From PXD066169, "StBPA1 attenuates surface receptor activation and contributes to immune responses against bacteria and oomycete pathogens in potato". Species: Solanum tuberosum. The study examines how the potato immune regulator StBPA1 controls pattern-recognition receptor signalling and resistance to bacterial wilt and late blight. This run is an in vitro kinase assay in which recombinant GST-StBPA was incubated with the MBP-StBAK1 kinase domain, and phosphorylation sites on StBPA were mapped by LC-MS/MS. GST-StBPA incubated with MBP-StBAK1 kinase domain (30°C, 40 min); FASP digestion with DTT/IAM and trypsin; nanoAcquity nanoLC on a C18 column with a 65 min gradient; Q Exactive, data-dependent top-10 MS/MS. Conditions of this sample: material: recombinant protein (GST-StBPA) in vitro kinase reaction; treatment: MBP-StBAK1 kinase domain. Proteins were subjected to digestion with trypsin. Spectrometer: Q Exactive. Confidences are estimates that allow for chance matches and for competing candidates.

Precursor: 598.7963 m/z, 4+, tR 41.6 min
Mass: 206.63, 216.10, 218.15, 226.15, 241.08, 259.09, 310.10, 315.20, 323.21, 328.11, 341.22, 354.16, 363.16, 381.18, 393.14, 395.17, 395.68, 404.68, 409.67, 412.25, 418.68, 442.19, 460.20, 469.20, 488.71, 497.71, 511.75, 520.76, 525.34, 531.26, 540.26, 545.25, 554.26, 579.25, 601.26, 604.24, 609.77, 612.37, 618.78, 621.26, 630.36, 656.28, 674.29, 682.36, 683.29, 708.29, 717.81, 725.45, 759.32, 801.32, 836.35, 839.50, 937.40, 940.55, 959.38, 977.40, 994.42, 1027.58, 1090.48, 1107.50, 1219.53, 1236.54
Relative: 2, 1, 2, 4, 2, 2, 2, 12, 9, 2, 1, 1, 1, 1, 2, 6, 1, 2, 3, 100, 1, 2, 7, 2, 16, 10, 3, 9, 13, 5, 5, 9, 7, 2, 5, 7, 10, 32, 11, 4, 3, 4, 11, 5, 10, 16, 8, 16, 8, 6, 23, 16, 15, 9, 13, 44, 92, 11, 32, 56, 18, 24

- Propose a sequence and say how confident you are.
    QEHPESQTGIEESTNLSLPPKA, confident, 99%

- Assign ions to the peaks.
  206.63 -> y4++, 216.10 -> int SQ, 218.15 -> y2, 226.15 -> int PK, 241.08 -> b2-NH3, 259.09 -> int EE, 315.20 -> y3, 323.21 -> int PPK, 395.17 -> b3, 409.67 -> b7-H2O++, 412.25 -> y4, 418.68 -> b7++, 460.20 -> b8-H2O++, 469.20 -> b8++, 488.71 -> b9-H2O++, 497.71 -> b9++, 525.34 -> y5, 545.25 -> b10-H2O++, 554.26 -> b10++, 604.24 -> b5-NH3, 609.77 -> b11-H2O++, 612.37 -> y6, 618.78 -> b11++, 621.26 -> b5, 674.29 -> b12-H2O++, 683.29 -> b12++, 708.29 -> b6, 717.81 -> b13-H2O++, 725.45 -> y7, 836.35 -> b7, 839.50 -> y8, 937.40 -> b8, 977.40 -> b9-NH3, 994.42 -> b9, 1027.58 -> y10, 1090.48 -> b10-NH3, 1107.50 -> b10, 1219.53 -> b11-NH3, 1236.54 -> b11